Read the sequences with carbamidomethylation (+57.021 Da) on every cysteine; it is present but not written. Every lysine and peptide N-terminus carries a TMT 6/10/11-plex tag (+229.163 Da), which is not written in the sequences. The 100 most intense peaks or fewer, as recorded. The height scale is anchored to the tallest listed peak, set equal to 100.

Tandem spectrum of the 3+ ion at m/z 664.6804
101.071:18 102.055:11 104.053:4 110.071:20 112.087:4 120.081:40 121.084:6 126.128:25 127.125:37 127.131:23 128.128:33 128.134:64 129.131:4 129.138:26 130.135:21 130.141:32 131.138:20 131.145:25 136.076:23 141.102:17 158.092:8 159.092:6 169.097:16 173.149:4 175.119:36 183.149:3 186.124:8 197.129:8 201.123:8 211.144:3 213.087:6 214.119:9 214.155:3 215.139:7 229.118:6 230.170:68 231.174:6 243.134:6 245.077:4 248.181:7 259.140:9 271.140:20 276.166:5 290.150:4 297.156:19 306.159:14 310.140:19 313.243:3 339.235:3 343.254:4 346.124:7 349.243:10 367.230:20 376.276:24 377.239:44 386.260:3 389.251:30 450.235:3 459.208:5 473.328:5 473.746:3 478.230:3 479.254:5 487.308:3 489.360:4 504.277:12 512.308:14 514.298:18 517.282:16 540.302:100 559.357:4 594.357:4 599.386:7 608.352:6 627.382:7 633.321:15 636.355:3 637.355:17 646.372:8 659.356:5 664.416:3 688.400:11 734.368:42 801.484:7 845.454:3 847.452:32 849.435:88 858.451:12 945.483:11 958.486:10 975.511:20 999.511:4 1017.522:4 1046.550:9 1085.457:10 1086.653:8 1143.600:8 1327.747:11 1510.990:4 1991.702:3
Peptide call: FYPPDPAQLTEDITR
Estimated probability: 99%
Modifications: only the fixed ones | Theoretical neutral mass: 1991.0203 Da | Share of listed intensity explained: 77% | Cleavages seen: 13 of 14 | Precursor neutral mass: 1991.019 Da
Marked peaks: 101.07 is Q immonium, 102.06 is E immonium, 112.09 is R-17 immonium, 120.08 is F immonium, 121.08 is F immonium iso1, 126.13 is reporter, 127.13 is reporter, 127.13 is reporter, 128.13 is reporter, 128.13 is reporter, 129.13 is reporter, 129.14 is reporter, 130.14 is reporter, 130.14 is reporter, 131.14 is reporter, 131.15 is reporter, 136.08 is Y immonium, 141.10 is internal PA-28, 158.09 is y1-17, 169.10 is internal PA, 175.12 is y1, 186.12 is y3-18^2+, 197.13 is internal LT-18, 201.12 is internal DI-28, 213.09 is internal PD, 215.14 is internal LT, 229.12 is internal DI, 230.17 is whole tag, 231.17 is whole tag iso1, 245.08 is internal ED, 259.14 is y2-17, 276.17 is y2, 297.16 is internal PAQ, 310.14 is internal PPD, 346.12 is internal TED, 349.24 is a1, 377.24 is b1, 389.25 is y3, 459.21 is internal LTED, 478.23 is internal PPDPA, 479.25 is y8-18^2+, 504.28 is y4, 512.31 is a2, 540.30 is b2, 633.32 is y5, 637.36 is b3, 734.37 is y6, 847.45 is y7, 849.44 is b5, 958.49 is y8-17, 975.51 is y8, 999.51 is b7-18, 1017.52 is b7, 1046.55 is y9, 1143.60 is y10

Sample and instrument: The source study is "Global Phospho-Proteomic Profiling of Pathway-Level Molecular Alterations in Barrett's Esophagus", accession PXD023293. The specimen is from Homo sapiens. The proteins had been digested by trypsin. What were the spectra measured on? Q Exactive HF-X. Charge deconvolution was applied to those fragments whose charge was readable.